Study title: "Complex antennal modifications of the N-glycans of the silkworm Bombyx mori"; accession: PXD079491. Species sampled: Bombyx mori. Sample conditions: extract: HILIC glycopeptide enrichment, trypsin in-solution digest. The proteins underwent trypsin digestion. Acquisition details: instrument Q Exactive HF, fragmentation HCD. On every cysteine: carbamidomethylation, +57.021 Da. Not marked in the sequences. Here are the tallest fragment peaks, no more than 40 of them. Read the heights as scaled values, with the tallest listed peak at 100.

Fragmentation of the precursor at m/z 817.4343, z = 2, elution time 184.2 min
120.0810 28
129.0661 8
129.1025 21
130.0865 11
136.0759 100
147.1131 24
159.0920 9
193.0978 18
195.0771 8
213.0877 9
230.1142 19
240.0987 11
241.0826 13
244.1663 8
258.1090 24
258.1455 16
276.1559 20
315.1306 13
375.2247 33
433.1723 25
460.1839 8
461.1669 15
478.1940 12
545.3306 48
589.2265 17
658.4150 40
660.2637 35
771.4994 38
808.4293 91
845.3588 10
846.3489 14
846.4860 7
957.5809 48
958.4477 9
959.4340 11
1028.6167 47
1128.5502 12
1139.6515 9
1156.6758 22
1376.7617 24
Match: QEGYQAWIIGIVEK (99%)
Elemental formula: C76H116N18O22; Calculated monoisotopic mass: 1632.8512 Da; Mass error: +1.8 ppm; Explained intensity: 88%; Bonds covered: 11 of 13; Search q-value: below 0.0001; Protein match: Selenophosphate synthetase (sps1, Q3HR35); Position in protein: 369-382; Precursor neutral mass: 1632.854 Da; Residues whose order the peaks leave open: Q1-E2, G10-I11
Fragment ions:
y1 147.1131
y2 276.1559
y3 375.2247
y5 545.3306
y6 658.4150
y7 771.4994
y8 957.5809
y9 1028.6167
y10 1156.6758
y12 1376.7617
b2 258.1090
b3 315.1306
b4 478.1940
y1-H2O 129.1025
y1-NH3 130.0865
y2-H2O 258.1455
y10-NH3 1139.6515
b2-H2O 240.0987
b2-NH3 241.0826
b4-H2O 460.1839
b4-NH3 461.1669
b5-NH3 589.2265
b6-NH3 660.2637
b7-H2O 845.3588
b7-NH3 846.3489
b8-H2O 958.4477
b8-NH3 959.4340
b10-H2O 1128.5502
a2 230.1142
prec-H2O 2+ 808.4293
Imm-Y 136.0759
Imm-W 159.0920